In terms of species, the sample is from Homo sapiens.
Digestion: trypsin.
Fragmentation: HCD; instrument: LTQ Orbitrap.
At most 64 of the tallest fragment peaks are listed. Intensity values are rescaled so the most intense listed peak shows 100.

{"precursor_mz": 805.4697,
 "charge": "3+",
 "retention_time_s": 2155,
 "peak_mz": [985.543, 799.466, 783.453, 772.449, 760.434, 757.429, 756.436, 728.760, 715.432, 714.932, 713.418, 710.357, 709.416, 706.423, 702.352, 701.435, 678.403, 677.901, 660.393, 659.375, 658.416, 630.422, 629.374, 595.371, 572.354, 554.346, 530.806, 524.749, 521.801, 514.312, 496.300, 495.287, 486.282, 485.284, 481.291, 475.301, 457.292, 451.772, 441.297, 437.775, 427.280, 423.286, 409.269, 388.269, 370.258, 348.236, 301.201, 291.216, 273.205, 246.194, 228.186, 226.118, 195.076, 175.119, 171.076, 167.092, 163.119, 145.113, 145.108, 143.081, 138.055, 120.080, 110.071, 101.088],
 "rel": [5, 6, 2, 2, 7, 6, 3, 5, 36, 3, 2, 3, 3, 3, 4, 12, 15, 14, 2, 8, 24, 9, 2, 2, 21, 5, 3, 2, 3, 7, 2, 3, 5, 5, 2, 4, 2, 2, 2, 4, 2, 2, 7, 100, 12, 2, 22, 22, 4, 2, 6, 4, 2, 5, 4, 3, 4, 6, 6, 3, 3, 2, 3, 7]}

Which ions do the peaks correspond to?
mz,ion
120.080,Imm-F
226.118,int(PQ)
273.205,y_1-H2O
291.216,y_1
370.258,y_2-H2O
388.269,y_2
427.280,int(GPK[iTRAQ4plex])
441.297,int(APK[iTRAQ4plex])
451.772,b_6++
457.292,y_3-H2O
475.301,y_3
486.282,b_7-H2O++
495.287,b_7++
521.801,b_8-H2O++
530.806,b_8++
554.346,y_4-H2O
572.354,y_4
595.371,int(PK[iTRAQ4plex]PQ)
629.374,y_9++
630.422,a_4
658.416,b_4
677.901,y_10++
678.403,y_10++ isotope
706.423,b_10-H2O++
709.416,y_16+++
713.418,y_11++
715.432,b_10++
760.434,y_6
772.449,int(PK[iTRAQ4plex]PFSA)
783.453,int(PK[iTRAQ4plex]PQTS)
799.466,precursor-H2O+++
985.543,y_8

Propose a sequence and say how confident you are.
* [iTRAQ4plex]-SGPK[iTRAQ4plex]PFSAPK[iTRAQ4plex]PQTSPSPK[iTRAQ4plex] | 0.99